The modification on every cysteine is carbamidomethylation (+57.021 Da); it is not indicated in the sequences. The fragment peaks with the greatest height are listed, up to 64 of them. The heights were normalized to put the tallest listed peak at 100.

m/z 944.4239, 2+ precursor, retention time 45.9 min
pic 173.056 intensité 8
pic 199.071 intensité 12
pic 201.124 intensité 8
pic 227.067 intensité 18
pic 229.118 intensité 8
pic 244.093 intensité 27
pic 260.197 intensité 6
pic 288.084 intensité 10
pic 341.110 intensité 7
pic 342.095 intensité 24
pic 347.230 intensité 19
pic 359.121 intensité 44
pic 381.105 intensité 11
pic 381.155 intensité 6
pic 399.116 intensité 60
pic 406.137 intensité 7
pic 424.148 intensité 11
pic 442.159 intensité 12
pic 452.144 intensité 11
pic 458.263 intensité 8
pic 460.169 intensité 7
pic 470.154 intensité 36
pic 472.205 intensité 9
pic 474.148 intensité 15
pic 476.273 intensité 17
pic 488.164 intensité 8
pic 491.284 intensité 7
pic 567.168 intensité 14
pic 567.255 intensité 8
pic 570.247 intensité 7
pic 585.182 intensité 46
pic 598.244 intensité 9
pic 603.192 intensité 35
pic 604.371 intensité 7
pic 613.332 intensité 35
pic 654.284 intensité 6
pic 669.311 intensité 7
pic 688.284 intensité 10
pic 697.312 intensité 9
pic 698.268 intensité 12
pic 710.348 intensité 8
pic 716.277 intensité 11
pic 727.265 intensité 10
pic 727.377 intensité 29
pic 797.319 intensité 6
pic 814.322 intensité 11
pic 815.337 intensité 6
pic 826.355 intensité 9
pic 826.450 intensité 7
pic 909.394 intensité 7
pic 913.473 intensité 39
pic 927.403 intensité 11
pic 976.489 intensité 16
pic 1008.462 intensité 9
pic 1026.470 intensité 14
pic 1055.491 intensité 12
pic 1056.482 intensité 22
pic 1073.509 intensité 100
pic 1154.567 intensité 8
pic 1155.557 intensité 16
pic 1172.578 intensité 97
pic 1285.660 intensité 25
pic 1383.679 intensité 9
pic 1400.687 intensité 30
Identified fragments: 260.20 y(2) +LK | 347.23 y(3) +S | 476.27 y(4) +E | 613.33 y(5) +H | 727.38 y(6) +N | 826.45 y(7) +V | 913.47 y(8) +S | 1073.51 y(9) +C | 1172.58 y(10) +V | 1285.66 y(11) +I | 1400.69 y(12) +D | 488.16 b(5) | 603.19 b(6) +D | 716.28 b(7) +I | 458.26 y(4)-H2O | 710.35 y(6)-NH3 | 1055.49 y(9)-H2O | 1056.48 y(9)-NH3 | 1154.57 y(10)-H2O | 1155.56 y(10)-NH3 | 227.07 b(2)-H2O | 342.10 b(3)-H2O | 399.12 b(4)-H2O | 470.15 b(5)-H2O | 585.18 b(6)-H2O | 698.27 b(7)-H2O | 460.17 a(5) | 688.28 a(7) | 173.06 int(DG) | 201.12 int(SL) | 229.12 int(DI) | 244.09 int(DGA) | 288.08 int(DDG) | 359.12 int(DDGA) | 381.16 int(NHE)
Rank 1: EDDGADIVCSVNHESLK
ID confidence: 0.99
Not ruled out: n/a
Elemental formula: C76H122N22O32S; Monoisotopic mass: 1886.8316 Da; Precursor error: +0.9 ppm; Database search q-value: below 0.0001; Source protein: Cell adhesion molecule 3 (CADM3, A0A6J2EDW5); Species: Zalophus californianus; Measured neutral mass: 1886.833 Da

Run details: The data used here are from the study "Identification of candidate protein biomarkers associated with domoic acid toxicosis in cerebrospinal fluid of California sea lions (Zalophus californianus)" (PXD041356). Organism(s): Zalophus californianus. Conditions of this sample: material: cerebrospinal fluid; setting: stranded animals in rehabilitation, collected post-mortem. Enzymatic digestion was performed using trypsin. Note that the instrument was Orbitrap Fusion Lumos.